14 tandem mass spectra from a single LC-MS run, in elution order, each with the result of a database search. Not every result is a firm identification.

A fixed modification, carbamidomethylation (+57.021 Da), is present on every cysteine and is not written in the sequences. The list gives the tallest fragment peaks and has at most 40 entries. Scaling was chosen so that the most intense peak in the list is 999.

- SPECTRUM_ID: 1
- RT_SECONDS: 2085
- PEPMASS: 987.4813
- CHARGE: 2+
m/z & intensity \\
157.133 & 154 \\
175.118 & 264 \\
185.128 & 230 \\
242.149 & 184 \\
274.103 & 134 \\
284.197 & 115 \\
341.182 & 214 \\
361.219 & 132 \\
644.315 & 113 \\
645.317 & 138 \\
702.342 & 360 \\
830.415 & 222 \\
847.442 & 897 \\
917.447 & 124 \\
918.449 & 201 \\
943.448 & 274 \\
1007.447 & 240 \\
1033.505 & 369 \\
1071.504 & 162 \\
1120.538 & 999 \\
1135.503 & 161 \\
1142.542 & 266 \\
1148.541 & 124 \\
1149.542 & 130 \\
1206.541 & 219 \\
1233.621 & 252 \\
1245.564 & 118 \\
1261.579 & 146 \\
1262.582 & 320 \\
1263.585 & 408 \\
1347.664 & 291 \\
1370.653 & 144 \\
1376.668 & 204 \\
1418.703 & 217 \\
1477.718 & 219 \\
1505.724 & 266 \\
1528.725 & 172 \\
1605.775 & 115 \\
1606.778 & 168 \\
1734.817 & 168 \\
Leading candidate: IQEGATINTESPAW[Oxidation]AVDR (35%) or something else (65%)
Measured neutral mass: 1972.948 Da
Fragment ions: y1 at 175.118; y7 at 830.415; b2 at 242.149; y14-H2O at 1528.725; y11 at 1261.579; y8 at 917.447; y5-H2O at 644.315

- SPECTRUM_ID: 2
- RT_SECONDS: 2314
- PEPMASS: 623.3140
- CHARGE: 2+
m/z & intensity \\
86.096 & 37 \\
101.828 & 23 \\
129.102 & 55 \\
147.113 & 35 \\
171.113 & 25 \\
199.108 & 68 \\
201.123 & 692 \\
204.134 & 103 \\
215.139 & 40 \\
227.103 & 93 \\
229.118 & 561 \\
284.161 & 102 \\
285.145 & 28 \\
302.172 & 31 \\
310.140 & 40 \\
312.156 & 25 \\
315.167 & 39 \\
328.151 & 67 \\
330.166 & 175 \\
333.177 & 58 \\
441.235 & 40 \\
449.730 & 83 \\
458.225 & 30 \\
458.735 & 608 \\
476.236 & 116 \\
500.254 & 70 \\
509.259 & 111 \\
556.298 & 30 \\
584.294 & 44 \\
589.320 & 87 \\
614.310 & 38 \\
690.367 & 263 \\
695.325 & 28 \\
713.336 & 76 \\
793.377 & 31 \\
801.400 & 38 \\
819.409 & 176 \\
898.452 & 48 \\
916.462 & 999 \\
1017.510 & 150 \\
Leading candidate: DLTPETLE[Methyl]EGK (90%)
Modifications: methylation on E8
Chemical formula: C53H88N12O22
Mass error: -0.1 ppm
Bond coverage: 9 of 10
Measured neutral mass: 1244.613 Da
Fragment ions: y8 at 916.462; a2 at 201.123; y8++ at 458.735; b2 at 229.118; y6 at 690.367; y7 at 819.409; b3 at 330.166; y9 at 1017.510; y4 at 476.236; y9++ at 509.259; y2 at 204.134; int(PE) at 227.103; y5 at 589.320; y8-H2O++ at 449.730; int(PETLE[Methyl]E) at 713.336; y9-H2O++ at 500.254; int(TP) at 199.108; int(TPE) at 328.151; y3 at 333.177; y1-H2O at 129.102; y8-H2O at 898.452; int(PETLE[Methyl]) at 584.294; int(TPE-H2O) at 310.140; int(LTPE) at 441.235; int(LT) at 215.139; y3-H2O at 315.167; parent-H2O++ at 614.310; y7-H2O at 801.400; Imm-L/I at 86.096; y1 at 147.113; a3 at 302.172; y4-H2O at 458.225; int(TP-CO) at 171.113; b3-H2O at 312.156

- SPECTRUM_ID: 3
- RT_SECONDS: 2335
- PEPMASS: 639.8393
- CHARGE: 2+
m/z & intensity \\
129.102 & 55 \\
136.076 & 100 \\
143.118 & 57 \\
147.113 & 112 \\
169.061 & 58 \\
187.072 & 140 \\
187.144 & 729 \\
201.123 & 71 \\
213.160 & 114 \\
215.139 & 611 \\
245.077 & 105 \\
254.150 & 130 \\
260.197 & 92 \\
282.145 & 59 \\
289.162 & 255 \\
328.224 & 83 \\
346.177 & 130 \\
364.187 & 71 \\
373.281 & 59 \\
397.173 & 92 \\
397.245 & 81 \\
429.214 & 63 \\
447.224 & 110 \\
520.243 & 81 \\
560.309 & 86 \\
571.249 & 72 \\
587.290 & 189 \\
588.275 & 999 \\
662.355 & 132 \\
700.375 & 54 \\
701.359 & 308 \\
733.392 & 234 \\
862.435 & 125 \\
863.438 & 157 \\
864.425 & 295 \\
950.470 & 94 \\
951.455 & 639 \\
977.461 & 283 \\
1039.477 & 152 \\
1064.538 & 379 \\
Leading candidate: TLLSYIPSN[Deamidated]NR (95%)
Modifications: deamidation on N9
Chemical formula: C56H91N15O19
Mass error: +1.9 ppm
Bond coverage: 6 of 10
Measured neutral mass: 1277.664 Da
Fragment ions: y5 at 588.275; a2 at 187.144; y8 at 951.455; b2 at 215.139; y9 at 1064.538; y6 at 701.359; y7 at 864.425; y2 at 289.162; int(LSY-H2O) at 346.177; Imm-Y at 136.076; b5-H2O at 560.309; b3 at 328.224; b4-H2O at 397.245; y5-NH3 at 571.249; int(LSY) at 364.187; int(LS) at 201.123

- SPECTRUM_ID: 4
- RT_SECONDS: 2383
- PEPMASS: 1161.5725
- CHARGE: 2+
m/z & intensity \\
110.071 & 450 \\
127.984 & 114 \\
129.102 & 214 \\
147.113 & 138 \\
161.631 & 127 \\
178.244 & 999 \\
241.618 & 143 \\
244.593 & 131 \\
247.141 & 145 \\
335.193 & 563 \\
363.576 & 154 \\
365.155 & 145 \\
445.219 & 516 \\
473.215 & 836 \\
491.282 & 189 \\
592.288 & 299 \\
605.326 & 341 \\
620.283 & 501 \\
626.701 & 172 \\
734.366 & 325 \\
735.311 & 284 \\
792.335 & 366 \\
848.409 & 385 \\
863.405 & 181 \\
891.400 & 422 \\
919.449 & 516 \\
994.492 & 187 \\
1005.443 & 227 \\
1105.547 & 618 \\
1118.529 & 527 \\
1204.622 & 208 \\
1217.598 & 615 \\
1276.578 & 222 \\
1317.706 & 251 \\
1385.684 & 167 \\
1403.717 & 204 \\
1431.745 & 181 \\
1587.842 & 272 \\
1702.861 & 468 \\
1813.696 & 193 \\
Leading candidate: TYAHFN[Deamidated]GVNLVSVANENGVTSK (99%)
Modifications: deamidation on N6
Chemical formula: C101H156N28O35
Mass error: +0.7 ppm
Bond coverage: 15 of 21
Source protein: Probable glycine dehydrogenase (decarboxylating) subunit 1 (gcvPA, A0A3R7XKF1)
Measured neutral mass: 2321.130 Da
Fragment ions: b4 at 473.215; y11 at 1105.547; b11 at 1217.598; y3 at 335.193; b10 at 1118.529; a4 at 445.219; y9 at 919.449; b5 at 620.283; y17 at 1702.861; Imm-H at 110.071; b8 at 891.400; y8 at 848.409; b7 at 792.335; y6 at 605.326; y7 at 734.366; a5 at 592.288; b6 at 735.311; y16 at 1587.842; y13 at 1317.706; b9 at 1005.443; y1-H2O at 129.102; y12 at 1204.622; y5 at 491.282; a8 at 863.405; y14 at 1431.745; b13-H2O at 1385.684; y1 at 147.113

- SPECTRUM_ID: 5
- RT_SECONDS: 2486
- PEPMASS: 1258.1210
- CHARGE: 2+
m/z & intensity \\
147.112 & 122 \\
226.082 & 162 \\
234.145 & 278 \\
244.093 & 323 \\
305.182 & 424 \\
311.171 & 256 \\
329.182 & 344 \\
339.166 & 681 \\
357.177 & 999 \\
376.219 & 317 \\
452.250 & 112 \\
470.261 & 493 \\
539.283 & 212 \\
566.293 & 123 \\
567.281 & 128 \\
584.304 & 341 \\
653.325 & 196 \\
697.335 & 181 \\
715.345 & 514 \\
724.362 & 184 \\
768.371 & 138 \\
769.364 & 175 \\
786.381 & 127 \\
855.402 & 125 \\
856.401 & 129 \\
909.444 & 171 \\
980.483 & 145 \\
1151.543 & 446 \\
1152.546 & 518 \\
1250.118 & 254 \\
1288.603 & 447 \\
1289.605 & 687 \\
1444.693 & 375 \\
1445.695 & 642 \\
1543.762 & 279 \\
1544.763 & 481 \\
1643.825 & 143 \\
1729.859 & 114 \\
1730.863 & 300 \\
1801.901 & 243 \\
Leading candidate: [Acetyl]-GGSIINMASVVGVHGNAGQANYAASK (85%) or something else (15%)
Modifications: acetylation on the N-terminus
Chemical formula: C106H171N33O36S
Mass error: -0.4 ppm
Bond coverage: 19 of 25
Source protein: 3-oxoacyl-[acyl-carrier-protein] reductase (fabG, A0A0H5BA35)
Measured neutral mass: 2514.227 Da
Fragment ions: b4 at 357.177; y13 M+1 at 1289.605; b4-H2O at 339.166; y15 M+1 at 1445.695; y12 M+1 at 1152.546; b7 at 715.345; b5 at 470.261; y16 M+1 at 1544.763; y13 at 1288.603; y12 at 1151.543; y3 at 305.182; y15 at 1444.693; a4 at 329.182; b6 at 584.304; b3 at 244.093; y4 at 376.219; y16 at 1543.762; y2 at 234.145; y5 at 539.283; y6 at 653.325; y7 at 724.362; b7-H2O at 697.335; y9 at 909.444; b3-H2O at 226.082; y10 at 980.483; b9-H2O M+1 at 856.401; b6-NH3 at 567.281; b8 at 786.381; b9-H2O at 855.402; b6-H2O at 566.293; y1 at 147.112; y18 at 1729.859; b5-H2O at 452.250

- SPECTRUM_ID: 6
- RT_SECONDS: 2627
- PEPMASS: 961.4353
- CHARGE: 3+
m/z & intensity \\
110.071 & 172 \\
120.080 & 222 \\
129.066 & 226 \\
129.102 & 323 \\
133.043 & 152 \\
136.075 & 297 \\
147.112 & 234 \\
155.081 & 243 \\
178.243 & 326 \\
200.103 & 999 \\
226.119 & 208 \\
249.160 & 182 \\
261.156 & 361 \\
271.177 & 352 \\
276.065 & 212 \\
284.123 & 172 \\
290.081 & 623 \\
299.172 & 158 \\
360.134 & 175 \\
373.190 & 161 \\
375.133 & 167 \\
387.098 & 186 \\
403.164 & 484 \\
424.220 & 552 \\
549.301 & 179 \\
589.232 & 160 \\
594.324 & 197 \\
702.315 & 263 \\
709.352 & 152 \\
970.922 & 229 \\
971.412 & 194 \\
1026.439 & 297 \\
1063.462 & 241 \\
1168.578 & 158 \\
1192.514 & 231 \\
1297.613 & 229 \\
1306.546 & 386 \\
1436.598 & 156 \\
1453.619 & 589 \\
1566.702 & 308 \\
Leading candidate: GAAVCEILQN[Deamidated]CVIFNEGCHDAVYNK (85%) or something else (15%)
Modifications: deamidation on N10
Chemical formula: C122H188N34O41S3
Mass error: +0.3 ppm
Bond coverage: 14 of 24
Measured neutral mass: 2881.284 Da
Fragment ions: b3 at 200.103; int(CE) at 290.081; y12 at 1453.619; y3 at 424.220; int(CEI) at 403.164; y11 at 1306.546; y2 at 261.156; a4 at 271.177; y1-H2O at 129.102; y13 at 1566.702; Imm-Y at 136.075; y17-NH3++ at 1026.439; y9 at 1063.462; y1 at 147.112; y10 at 1192.514; y16++ at 970.922; b2 at 129.066; Imm-F at 120.080; int(N[Deamidated]C) at 276.065; y5 at 594.324; Imm-H at 110.071; int(N[Deamidated]CV) at 375.133; int(CVI) at 373.190; b4 at 299.172; y12-NH3 at 1436.598; y6 at 709.352; Imm-C(cam) at 133.043

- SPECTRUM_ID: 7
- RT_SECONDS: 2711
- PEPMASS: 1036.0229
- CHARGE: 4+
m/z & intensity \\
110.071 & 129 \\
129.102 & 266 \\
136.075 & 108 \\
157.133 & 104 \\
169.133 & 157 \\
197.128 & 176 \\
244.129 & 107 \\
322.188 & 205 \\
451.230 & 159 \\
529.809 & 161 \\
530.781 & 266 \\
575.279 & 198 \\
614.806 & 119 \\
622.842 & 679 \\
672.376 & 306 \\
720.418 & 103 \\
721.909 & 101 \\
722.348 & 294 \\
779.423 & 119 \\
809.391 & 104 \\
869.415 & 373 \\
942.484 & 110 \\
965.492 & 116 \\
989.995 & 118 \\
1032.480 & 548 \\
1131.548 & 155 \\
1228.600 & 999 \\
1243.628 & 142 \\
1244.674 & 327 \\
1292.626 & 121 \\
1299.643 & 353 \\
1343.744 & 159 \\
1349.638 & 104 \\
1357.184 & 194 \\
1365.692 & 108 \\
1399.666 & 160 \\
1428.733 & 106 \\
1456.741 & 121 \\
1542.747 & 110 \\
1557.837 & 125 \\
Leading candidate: ALHEIRPIQADVVDENTYKEYLDKAPVYFFGNGAEK via the M+1 peak (90%)
Modifications: none
Chemical formula: C189H283N47O58
Bond coverage: 17 of 35
Source protein: Putative glycoprotease (tsaB, A0A0S3UL85)
Measured neutral mass: 4140.062 Da (M+1 peak)
Fragment ions: y11 at 1228.600; b11++ at 622.842; y9 at 1032.480; y8 at 869.415; y12 at 1299.643; b11 at 1244.674; b12++ at 672.376; y7 at 722.348; y1-H2O at 129.102; b3 at 322.188; y6 at 575.279; b23++ at 1357.184; int(PV) at 197.128; b9++ at 529.809; b4 at 451.230; b12 at 1343.744; int(PV-CO) at 169.133; y10 at 1131.548; Imm-H at 110.071; b14 at 1557.837; b25++ at 1456.741; b14++ at 779.423; y11++ at 614.806; b17-H2O++ at 942.484; y14 at 1542.747; Imm-Y at 136.075; int(DK) at 244.129; a2 at 157.133; y23++ at 1349.638; b6 at 720.418; b13++ at 721.909

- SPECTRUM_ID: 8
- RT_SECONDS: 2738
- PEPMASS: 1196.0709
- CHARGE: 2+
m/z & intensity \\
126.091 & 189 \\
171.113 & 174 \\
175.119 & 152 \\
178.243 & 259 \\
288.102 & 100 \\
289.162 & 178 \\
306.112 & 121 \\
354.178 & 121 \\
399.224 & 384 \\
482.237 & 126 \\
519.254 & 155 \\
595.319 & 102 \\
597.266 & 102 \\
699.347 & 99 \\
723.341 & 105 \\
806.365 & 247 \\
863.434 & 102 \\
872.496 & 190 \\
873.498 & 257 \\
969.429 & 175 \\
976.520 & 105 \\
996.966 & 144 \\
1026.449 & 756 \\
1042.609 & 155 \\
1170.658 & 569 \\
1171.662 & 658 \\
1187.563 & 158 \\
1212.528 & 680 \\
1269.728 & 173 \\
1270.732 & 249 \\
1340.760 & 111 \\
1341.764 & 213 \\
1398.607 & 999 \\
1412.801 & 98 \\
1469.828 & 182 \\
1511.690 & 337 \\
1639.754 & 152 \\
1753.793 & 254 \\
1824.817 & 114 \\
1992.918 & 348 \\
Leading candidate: [Acetyl]-KIDPAANQIWWGYGTETENR (85%) or something else (15%)
Modifications: acetylation on the N-terminus
Chemical formula: C107H155N29O34
Mass error: -0.8 ppm
Bond coverage: 14 of 19
Measured neutral mass: 2390.127 Da
Fragment ions: y11 at 1398.607; y9 at 1026.449; y10 at 1212.528; b3 at 399.224; y17 at 1992.918; y12 at 1511.690; y14 at 1753.793; y7 at 806.365; y2 at 289.162; y8 at 969.429; b1 at 171.113; parent-NH3++ at 1187.563; y4 at 519.254; y1 at 175.119; y13 at 1639.754; y17++ at 996.966; int(PAANQ) at 482.237; int(PAAN) at 354.178; y15 at 1824.817; b8-NH3 at 863.434; int(PAANQI) at 595.319

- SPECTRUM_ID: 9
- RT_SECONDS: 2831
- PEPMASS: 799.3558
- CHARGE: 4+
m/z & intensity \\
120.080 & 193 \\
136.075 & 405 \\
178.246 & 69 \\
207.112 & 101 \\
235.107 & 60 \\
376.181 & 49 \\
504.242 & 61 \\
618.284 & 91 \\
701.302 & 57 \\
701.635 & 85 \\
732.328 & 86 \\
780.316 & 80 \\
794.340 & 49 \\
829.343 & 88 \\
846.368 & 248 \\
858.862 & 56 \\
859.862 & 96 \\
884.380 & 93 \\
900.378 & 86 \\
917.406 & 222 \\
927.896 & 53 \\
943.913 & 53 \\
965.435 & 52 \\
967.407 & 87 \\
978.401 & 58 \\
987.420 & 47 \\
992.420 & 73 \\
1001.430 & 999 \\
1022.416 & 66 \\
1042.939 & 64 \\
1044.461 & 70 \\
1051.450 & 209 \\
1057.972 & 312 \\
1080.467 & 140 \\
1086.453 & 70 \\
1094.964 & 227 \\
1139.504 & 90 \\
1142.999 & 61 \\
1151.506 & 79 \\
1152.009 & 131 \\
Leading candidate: FSTSNDQIISPASQMALGDIYANNNQNDK with a calcium ion in place of two protons (+37.947 Da) (unlocalised) (90%)
Measured neutral mass: 3193.394 Da
Fragment ions: Imm-Y at 136.075; y7 at 846.368; y20++ at 1094.964; y8 at 917.406; y19++ at 1051.450; Imm-F at 120.080; y9 at 1080.467; y21++ M+1 at 1152.009; a2 at 207.112; y15++ at 859.862; y5 at 618.284; y7-NH3 at 829.343; y17++ at 967.407; y6 at 732.328; y8-NH3 at 900.378; b7 at 780.316; y21++ at 1151.506; y20-NH3++ at 1086.453; y19-NH3++ at 1042.939; y21-NH3++ at 1142.999; y4 at 504.242; b2 at 235.107; y14++ at 794.340; y3 at 376.181

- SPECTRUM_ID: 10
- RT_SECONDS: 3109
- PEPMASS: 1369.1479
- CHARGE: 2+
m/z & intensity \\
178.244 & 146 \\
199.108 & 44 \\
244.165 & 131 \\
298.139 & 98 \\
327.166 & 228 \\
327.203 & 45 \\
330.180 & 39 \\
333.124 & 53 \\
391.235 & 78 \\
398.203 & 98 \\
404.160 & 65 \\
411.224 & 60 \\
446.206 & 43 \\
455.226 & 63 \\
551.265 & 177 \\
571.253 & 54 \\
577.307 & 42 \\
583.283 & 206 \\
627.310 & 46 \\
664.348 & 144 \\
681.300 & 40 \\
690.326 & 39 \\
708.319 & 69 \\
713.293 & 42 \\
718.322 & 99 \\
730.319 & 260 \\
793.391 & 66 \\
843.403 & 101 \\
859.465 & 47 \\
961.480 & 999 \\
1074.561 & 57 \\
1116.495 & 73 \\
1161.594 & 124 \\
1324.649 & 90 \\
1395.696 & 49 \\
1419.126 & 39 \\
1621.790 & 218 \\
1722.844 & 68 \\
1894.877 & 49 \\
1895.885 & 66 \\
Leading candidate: [Delta:H(2)C(2)]-TAQAGQM[Oxidation]LGDTPEAYSIPAEICFPK (90%)
Modifications: an acetaldehyde adduct on the N-terminus and oxidation on M7
Mass error: +1.4 ppm
Bond coverage: 19 of 24
Measured neutral mass: 2736.281 Da
Fragment ions: y8 at 961.480; b7 at 730.319; b3 at 327.166; y14 at 1621.790; b6 at 583.283; y4 at 551.265; y5 at 664.348; y2 at 244.165; y10 at 1161.594; b8 at 843.403; int(PAEICF) at 718.322; b4 at 398.203; int(PEA) at 298.139; y11 at 1324.649; y3 at 391.235; b11 at 1116.495; y15 at 1722.844; y6 at 793.391; y17 M+1 at 1895.885; int(AGQM[Oxidation]) at 404.160; b5 at 455.226; int(IPAE) at 411.224; y9 at 1074.561; int(PAEIC) at 571.253; int(GQM[Oxidation]) at 333.124; y12 at 1395.696; y17 at 1894.877; b2 at 199.108; int(GQM[Oxidation]L) at 446.206; b7-NH3 at 713.293

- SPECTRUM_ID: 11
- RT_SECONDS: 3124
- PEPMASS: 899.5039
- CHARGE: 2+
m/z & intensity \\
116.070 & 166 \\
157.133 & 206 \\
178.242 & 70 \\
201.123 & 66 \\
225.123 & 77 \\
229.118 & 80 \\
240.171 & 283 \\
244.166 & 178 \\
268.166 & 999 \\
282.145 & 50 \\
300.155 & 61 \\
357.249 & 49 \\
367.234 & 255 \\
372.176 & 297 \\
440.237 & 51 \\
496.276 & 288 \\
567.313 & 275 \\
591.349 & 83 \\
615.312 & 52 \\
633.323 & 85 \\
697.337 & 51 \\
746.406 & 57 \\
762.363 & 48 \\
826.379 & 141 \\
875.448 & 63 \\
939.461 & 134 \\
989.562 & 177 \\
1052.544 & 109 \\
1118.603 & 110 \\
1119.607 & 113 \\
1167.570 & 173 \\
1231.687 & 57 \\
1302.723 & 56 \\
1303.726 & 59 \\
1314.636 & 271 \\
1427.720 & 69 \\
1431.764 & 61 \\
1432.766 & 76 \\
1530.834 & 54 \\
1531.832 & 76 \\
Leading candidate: [Delta:H(2)C(2)]-LQVEAIEPTTVYALPK (90%)
Modifications: an acetaldehyde adduct on the N-terminus
Mass error: +0.5 ppm
Bond coverage: 9 of 15
Source protein: Crp/Fnr family transcriptional regulator (CLI71_08375, A0A0H5B0K2)
Measured neutral mass: 1796.993 Da
Fragment ions: b2 at 268.166; b4 at 496.276; a2 at 240.171; b5 at 567.313; b3 at 367.234; y2 at 244.166; y9 at 989.562; y10 M+1 at 1119.607; y10 at 1118.603; int(PTTVYA) at 633.323; y5 at 591.349; int(VE) at 229.118; y14 M+1 at 1531.832; y13 M+1 at 1432.766; int(TV) at 201.123; int(VEA) at 300.155; y13 at 1431.764; y12 M+1 at 1303.726; y11 at 1231.687; y12 at 1302.723; y14 at 1530.834; int(VEA-H2O) at 282.145; y3 at 357.249

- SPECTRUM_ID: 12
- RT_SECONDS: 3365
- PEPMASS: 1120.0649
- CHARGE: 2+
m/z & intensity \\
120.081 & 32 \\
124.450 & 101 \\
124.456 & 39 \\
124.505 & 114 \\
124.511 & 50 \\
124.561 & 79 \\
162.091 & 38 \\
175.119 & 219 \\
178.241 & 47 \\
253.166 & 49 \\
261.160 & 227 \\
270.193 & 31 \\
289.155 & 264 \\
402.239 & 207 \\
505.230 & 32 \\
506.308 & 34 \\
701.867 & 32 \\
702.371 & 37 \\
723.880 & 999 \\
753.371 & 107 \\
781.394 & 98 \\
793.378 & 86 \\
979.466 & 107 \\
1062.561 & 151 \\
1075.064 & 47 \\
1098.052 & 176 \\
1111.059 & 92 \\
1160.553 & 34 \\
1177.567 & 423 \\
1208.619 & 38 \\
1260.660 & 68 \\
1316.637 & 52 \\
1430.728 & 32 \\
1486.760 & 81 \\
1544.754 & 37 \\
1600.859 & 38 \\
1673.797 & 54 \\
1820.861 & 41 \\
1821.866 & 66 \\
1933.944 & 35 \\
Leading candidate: [Delta:H(2)C(2)]-VYLFEDLRPTPECSFAIR (85%) or something else (15%)
Modifications: an acetaldehyde adduct on the N-terminus
Mass error: +0.4 ppm
Bond coverage: 9 of 17
Measured neutral mass: 2238.115 Da
Fragment ions: y12++ at 723.880; y10 at 1177.567; b2 at 289.155; a2 at 261.160; y1 at 175.119; b3 at 402.239; b8 at 1062.561; y8 at 979.466; y6 at 753.371; y13++ at 781.394; parent-H2O++ at 1111.059; b6 at 793.378; b12 at 1486.760; b10 at 1260.660; y15-NH3 M+1 at 1821.866; y14-NH3 at 1673.797; y11-NH3 at 1316.637; y15-NH3 at 1820.861; y13-NH3 at 1544.754; y4 at 506.308; int(LFED) at 505.230; Imm-F at 120.081; y2-H2O at 270.193

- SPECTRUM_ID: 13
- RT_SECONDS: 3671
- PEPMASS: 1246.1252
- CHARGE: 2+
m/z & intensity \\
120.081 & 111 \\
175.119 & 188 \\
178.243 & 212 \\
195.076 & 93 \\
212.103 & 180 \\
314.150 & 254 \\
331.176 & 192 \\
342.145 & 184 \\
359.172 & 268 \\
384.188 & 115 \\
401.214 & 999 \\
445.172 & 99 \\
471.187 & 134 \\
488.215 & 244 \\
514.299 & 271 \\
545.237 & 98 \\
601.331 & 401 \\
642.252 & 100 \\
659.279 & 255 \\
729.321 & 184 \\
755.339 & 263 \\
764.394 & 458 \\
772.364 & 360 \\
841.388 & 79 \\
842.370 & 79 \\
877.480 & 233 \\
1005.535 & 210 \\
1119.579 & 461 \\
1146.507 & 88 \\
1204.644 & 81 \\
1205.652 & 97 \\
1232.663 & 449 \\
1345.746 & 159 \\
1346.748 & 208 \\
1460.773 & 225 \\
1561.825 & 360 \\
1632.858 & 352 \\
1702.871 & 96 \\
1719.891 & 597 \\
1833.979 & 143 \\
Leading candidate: [Delta:H(2)C(2)]-QGFEGNLSATDILNQIYSLPER (85%) or something else (15%)
Modifications: an acetaldehyde adduct on the N-terminus
Mass error: -1.3 ppm
Bond coverage: 19 of 21
Source protein: Probable dual-specificity RNA methyltransferase RlmN (rlmN, A0A2G8I5A5)
Measured neutral mass: 2490.236 Da
Fragment ions: y3 at 401.214; y15 at 1719.891; y9 at 1119.579; y6 at 764.394; y10 at 1232.663; y5 at 601.331; y13 at 1561.825; b7 at 772.364; y14 at 1632.858; y4 at 514.299; b3 at 359.172; b7-NH3 at 755.339; b6 at 659.279; b4 at 488.215; y7 at 877.480; y12 at 1460.773; y8 at 1005.535; y11 M+1 at 1346.748; a3 at 331.176; y1 at 175.119; b3-NH3 at 342.145; b2 at 212.103; y11 at 1345.746; b4-NH3 at 471.187; y3-NH3 at 384.188; Imm-F at 120.081; b6-NH3 at 642.252; b5 at 545.237; y15-NH3 at 1702.871; b2-NH3 at 195.076; b11 at 1146.507; b8-H2O at 841.388; b8-NH3 at 842.370

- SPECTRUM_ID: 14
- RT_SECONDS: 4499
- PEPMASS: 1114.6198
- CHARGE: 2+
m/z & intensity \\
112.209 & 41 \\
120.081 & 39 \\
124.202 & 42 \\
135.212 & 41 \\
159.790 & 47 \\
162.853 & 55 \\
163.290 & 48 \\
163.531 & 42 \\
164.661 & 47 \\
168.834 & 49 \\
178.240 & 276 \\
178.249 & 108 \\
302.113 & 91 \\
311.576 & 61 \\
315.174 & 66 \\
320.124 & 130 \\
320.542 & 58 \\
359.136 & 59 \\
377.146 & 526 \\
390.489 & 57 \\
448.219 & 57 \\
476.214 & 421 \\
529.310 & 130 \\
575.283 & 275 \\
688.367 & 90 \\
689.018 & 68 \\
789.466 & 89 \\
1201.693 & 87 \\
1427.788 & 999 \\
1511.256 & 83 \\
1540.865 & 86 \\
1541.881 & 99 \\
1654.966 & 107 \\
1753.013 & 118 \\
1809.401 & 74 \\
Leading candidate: [Acetyl]-NYGVVLIPEGLIEFIPSIGR (40%) or something else (60%)
Measured neutral mass: 2227.225 Da
Fragment ions: y13 at 1427.788; b3 at 377.146; b4 at 476.214; b5 at 575.283; b2 at 320.124; y5 at 529.310; y16 at 1753.013; y14 M+1 at 1541.881; b2-H2O at 302.113; b6 at 688.367; y7 at 789.466; y11 at 1201.693; y14 at 1540.865; b3-H2O at 359.136; a4 at 448.219; Imm-F at 120.081

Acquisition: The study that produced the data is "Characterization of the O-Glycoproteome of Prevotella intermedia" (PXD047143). Species: Prevotella intermedia ATCC 25611 = DSM 20706. Recorded for this sample: strain: ATCC 25611. The sample was digested using trypsin. The fragmentation method was HCD, and the measurements were made on Orbitrap Fusion Lumos.